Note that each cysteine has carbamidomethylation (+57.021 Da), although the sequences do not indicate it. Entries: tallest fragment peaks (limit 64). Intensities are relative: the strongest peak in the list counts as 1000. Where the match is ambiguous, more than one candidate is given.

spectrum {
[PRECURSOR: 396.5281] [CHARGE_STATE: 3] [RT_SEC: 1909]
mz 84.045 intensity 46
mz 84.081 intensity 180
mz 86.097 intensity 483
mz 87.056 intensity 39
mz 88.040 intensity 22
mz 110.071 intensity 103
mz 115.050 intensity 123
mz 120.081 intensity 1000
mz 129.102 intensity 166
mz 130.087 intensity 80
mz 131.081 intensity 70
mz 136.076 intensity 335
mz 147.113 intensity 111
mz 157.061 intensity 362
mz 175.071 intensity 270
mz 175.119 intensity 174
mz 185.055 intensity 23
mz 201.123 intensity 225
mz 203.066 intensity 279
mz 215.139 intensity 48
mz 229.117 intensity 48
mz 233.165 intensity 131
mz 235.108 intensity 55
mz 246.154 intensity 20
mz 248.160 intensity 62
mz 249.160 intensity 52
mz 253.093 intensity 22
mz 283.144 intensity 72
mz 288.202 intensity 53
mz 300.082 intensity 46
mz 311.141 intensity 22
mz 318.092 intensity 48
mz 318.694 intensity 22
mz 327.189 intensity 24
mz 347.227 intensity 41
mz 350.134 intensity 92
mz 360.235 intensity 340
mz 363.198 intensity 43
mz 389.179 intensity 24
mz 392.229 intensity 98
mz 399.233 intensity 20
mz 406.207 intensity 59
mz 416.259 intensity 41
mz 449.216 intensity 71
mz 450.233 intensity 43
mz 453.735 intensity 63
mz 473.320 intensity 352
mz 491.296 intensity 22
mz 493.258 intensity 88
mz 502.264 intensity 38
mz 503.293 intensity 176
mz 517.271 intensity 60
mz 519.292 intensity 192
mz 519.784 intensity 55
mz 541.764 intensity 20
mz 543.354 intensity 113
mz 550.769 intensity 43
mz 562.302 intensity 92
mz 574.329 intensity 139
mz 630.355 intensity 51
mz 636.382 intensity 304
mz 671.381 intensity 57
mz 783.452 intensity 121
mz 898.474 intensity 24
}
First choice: SDSDFYIGKR
Estimated confidence: confident
PTMs: none
Molecular formula: C52H78N14O18
Theoretical neutral mass: 1186.5619 Da
Mass error: +0.5 ppm
Matched intensity: 58%
Backbone bonds with an ion: 8 of 9
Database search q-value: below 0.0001
Source protein: Large ribosomal subunit protein eL33 (A0A7M7QF19)
Protein positions: 69-78
Organism: Nasonia vitripennis
Stretches of unproven order: G8-K9
Peak identities: Imm-K-NH3 at 84.081 | Imm-L/I at 86.097 | Imm-D at 88.040 | Imm-F at 120.081 | Imm-Y at 136.076 | a2 at 175.071 | y1 at 175.119 | b2-H2O at 185.055 | b2 at 203.066 | int(FY-CO) at 283.144 | int(DSD-H2O) at 300.082 | int(FY) at 311.141 | int(DSD) at 318.092 | y5++ at 318.694 | int(SDF) at 350.134 | y3 at 360.235 | y6++ at 392.229 | y4 at 473.320 | y8++ at 493.258 | y9-H2O++ at 541.764 | y9++ at 550.769 | y5 at 636.382 | y6 at 783.452 | y7 at 898.474

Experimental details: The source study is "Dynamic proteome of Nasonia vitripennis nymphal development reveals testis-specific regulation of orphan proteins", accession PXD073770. Sample organism: Nasonia vitripennis. The peptides result from digestion with trypsin. The peptides were measured on Q Exactive HF.